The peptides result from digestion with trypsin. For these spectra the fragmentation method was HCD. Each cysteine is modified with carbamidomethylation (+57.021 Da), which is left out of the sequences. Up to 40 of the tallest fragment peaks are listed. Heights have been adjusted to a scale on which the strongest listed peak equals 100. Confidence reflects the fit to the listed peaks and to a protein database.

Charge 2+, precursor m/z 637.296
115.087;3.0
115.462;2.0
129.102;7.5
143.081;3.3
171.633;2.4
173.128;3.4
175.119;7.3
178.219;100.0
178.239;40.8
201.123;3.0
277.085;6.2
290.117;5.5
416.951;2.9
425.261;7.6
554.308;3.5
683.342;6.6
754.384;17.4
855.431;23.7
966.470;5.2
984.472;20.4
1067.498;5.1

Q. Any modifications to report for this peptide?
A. Yes; oxidation on M3.

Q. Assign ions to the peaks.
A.
175.119  y1
425.261  y3
554.308  y4
683.342  y5
754.384  y6
855.431  y7
984.472  y8
143.081  b2
290.117  b3
966.470  y8-H2O
115.087  a2

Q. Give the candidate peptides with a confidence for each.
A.
1. AAM[Oxidation]ETAEELHR	near certain, 99%

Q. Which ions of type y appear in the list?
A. y1, y3, y4, y5, y6, y7 and y8.